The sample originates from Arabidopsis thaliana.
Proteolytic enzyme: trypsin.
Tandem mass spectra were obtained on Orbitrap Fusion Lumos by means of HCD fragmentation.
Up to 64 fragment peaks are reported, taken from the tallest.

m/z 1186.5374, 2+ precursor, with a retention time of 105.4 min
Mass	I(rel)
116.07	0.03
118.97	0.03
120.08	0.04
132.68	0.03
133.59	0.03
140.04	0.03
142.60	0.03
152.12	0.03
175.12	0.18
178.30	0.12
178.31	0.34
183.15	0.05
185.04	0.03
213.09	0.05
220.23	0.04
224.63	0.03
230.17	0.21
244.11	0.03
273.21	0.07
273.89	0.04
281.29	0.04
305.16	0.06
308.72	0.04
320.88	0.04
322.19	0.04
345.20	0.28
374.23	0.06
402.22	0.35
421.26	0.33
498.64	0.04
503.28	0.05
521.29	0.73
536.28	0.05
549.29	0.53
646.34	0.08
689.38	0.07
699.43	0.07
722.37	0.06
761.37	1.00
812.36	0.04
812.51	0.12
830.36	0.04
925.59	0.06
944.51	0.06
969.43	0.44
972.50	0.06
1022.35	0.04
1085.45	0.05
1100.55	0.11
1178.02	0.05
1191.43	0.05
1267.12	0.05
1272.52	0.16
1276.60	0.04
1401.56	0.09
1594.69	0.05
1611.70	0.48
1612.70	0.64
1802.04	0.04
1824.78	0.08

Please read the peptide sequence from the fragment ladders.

The uncharged mass of the precursor at m/z 1186.5374 (2+) is 2371.060 Da.

From a start of water plus a proton (19.018), the y ions read from the C-terminal end:
y1 175.12: +156.10 = R
y2 322.19: +147.07 = F
y3 421.26: +99.07 = V
y4 536.28: +115.02 = D
y5 722.37: +186.09 = W
y7 969.43: +247.06 = a gap consistent with C(+57.02) + S
y ion 1272.52: +303.09 = an unassigned stretch
y ion 1401.56: +129.04 = E
y ion 1611.70: +210.14 = a gap consistent with L/I + P
From the last y ion to the whole peptide (MH+): 760.37 = an unassigned stretch

b ions, from the N-terminus, starting at a proton (1.007):
b1 345.20: +344.19 = D with the terminal +229.16
b2 402.22: +57.02 = G
b3 549.29: +147.07 = F
b4 646.34: +97.05 = P
b5 761.37: +115.03 = D
b ion 1100.55: +339.18 = an unassigned stretch

So far the sequence reads (+229.16)-DGFPD{210.14}E{303.09}{247.06}WDVFR, with masses in place of the unread parts.

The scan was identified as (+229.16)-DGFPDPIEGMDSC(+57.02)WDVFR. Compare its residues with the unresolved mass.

Gap 210.14 -> PI (210.137)
Gap 303.09 -> GMD (303.089)
Gap 247.06 -> SC(+57.02) (247.063)
Whole peptide: calculated 2371.045 Da, measured 2371.060.

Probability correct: 0.99
Annotated peaks:
F immonium 120.08
y1 175.12
int(PD) 213.09
intact tag 230.17
y2-NH3 305.16
y2 322.19
b1 345.20
a2 374.23
b2 402.22
y3 421.26
a3 521.29
y4 536.28
b3 549.29
b4 646.34
y5 722.37
b5 761.37
y7 969.43
b8 1100.55
p-NH3++ 1178.02
y10 1272.52
y11 1401.56
y13 1611.70
y13 isotope 1612.70